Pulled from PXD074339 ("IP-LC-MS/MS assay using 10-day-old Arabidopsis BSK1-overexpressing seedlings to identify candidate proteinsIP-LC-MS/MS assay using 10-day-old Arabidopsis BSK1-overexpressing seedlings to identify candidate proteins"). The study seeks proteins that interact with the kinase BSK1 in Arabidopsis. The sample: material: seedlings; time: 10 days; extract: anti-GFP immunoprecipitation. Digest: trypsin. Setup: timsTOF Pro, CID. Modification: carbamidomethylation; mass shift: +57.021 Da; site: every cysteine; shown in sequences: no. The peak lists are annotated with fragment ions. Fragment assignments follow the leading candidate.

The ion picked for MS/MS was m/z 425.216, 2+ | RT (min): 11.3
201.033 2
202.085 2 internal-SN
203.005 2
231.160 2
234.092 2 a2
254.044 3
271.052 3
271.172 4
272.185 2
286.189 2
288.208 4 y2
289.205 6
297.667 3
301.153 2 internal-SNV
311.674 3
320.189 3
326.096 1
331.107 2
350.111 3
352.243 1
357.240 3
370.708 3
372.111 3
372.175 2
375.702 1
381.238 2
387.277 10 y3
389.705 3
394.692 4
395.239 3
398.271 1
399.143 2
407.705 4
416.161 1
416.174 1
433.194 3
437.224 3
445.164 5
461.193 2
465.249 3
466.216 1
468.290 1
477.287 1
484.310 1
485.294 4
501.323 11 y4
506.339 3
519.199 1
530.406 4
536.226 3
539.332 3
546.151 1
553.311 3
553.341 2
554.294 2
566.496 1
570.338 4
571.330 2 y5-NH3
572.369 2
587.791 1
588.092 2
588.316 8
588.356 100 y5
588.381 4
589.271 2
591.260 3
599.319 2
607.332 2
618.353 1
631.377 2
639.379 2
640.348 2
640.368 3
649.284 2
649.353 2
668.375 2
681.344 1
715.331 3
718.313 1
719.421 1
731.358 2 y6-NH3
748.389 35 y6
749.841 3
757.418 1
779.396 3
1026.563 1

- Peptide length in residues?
  7 residues long.

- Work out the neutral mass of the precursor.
  Subtract 1.00728 from the m/z and multiply the result by 2: 848.417 Da.

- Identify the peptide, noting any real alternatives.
  TCSNVLR, probability 99%

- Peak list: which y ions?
  y2, y3, y4, y5 and y6.

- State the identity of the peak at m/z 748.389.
  m/z 748.389 = y6; the last 6 residues (CSNVLR), charge 1+.

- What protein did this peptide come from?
  Hydrophobic seed protein domain-containing protein (C24_LOCUS18868, A0A5S9XUT2), residues 594 to 600 (other genes whose proteins hold it: 1).

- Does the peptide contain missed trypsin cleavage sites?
  Missed sites: 0.